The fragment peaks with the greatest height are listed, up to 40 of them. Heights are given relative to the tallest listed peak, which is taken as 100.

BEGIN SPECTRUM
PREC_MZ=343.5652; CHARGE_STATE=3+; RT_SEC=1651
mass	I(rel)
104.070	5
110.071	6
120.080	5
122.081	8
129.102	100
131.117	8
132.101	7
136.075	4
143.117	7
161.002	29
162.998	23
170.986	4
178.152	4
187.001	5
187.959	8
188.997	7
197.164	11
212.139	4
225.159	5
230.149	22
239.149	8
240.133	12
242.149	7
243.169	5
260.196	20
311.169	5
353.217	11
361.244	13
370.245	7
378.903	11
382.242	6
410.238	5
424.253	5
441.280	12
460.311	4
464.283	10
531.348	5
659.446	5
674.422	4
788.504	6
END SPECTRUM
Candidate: KLQKAVTKL
Estimated confidence: 0.99
Other candidates: none
Modifications: none; Molecular formula: C47H89N13O12; Mass error: -1.5 ppm; Bonds covered: 6 of 8; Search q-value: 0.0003; Neutral mass: 1027.674 Da; Order taken from the database: K1-Q3
Annotated peaks:
m/z 132.10: y1
m/z 225.16: b2-NH3
m/z 243.17: y2-NH3
m/z 260.20: y2
m/z 353.22: b3-NH3
m/z 361.24: y3
m/z 370.25: b3
m/z 460.31: y4
m/z 531.35: y5
m/z 659.45: y6

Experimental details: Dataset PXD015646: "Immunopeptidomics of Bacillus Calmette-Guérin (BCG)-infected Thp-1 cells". Sample details: organism: Homo sapiens infected with Mycobacterium bovis BCG; strain: THP-1; material: macrophage-like cells (PMA-differentiated); treatment: infection with BCG-GFP; extract: HLA class I-bound peptides (W6/32 immunoprecipitation); fraction: pooled odd HPLC fractions. Note that the peptides were measured with no protease digestion. The instrument used was Orbitrap Fusion Lumos.